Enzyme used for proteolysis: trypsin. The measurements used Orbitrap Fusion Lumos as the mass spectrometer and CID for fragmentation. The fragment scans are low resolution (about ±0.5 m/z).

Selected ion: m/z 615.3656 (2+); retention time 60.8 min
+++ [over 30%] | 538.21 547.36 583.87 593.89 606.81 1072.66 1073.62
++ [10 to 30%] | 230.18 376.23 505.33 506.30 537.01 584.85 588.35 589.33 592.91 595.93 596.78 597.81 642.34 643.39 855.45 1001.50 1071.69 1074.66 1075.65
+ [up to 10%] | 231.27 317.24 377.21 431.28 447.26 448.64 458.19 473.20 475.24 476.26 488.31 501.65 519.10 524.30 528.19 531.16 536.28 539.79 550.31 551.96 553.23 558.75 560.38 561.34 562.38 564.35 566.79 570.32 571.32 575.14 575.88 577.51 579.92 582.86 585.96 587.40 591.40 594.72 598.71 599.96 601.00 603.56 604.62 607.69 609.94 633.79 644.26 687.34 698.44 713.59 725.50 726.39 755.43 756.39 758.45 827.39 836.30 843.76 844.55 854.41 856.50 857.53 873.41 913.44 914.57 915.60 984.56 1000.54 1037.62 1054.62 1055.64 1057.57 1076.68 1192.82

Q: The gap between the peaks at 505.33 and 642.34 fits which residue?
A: The separation is 137.01, consistent with histidine (H) at residue mass 137.06.

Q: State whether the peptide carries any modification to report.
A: Yes: a TMT 6/10/11-plex tag on the N-terminus and a TMT 6/10/11-plex tag on K7.

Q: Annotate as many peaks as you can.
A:
376.23 y1
505.33 y2
642.34 y3
755.43 y4
913.44 y6
317.24 b1
475.24 b3
588.35 b4
725.50 b5
854.41 b6
488.31 y2-NH3
570.32 b4-H2O
447.26 a3
606.81 precursor-H2O²⁺
377.21 y1 isotope
571.32 b4-H2O isotope

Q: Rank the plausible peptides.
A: (+229.16)-SGTIHEK(+229.16)
Chance of being right: 0.99